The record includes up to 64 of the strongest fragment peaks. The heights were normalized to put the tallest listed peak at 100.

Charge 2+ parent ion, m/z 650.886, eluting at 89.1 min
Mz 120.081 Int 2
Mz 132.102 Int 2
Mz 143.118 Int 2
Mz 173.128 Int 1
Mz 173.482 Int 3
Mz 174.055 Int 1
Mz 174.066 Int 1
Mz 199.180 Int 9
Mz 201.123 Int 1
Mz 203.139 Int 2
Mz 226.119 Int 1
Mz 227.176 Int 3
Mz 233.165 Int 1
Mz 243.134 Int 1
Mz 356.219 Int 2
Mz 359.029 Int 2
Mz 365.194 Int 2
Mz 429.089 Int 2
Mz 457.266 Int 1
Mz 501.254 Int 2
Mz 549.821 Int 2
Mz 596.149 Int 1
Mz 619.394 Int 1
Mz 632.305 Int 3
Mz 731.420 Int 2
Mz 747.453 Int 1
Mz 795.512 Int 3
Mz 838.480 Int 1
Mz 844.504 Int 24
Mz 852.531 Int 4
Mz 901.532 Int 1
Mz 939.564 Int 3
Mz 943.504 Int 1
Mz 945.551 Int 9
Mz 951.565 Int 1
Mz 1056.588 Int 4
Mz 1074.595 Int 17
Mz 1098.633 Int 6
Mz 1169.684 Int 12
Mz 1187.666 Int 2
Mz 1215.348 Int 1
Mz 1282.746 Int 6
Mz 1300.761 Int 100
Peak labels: 1300.761 (precursor), 844.504 (y7), 1074.595 (y9), 945.551 (y8), 199.180 (a2), 1098.633 (b9), 1056.588 (y9-H2O), 227.176 (b2), 120.081 (imm F), 203.139 (y2), 549.821 (b9 2+), 132.102 (y1), 356.219 (b3), 457.266 (b4), 747.453 (y6), 838.480 (b7), 226.119 (int. PQ), 951.565 (b8), 619.394 (y5), 243.134 (int. LE)
Leading candidate: LLETPQRLFAL (confidence 99%)
Share of listed intensity explained: 77% | Bond coverage: 9 of 10 | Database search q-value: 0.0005 | Order not fixed by the main ion series: none

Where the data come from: Sample: Homo sapiens. Experimental condition: run type: fraction series; strain: SK-N-MC expressing HLA-A*02:01; material: cells; health: Ewing sarcoma; treatment: untreated; extract: HLA class I peptides (bb7.2 immunoprecipitation); fraction: 8. The peptides were analyzed without enzymatic digestion. What were the spectra measured on? Orbitrap Fusion.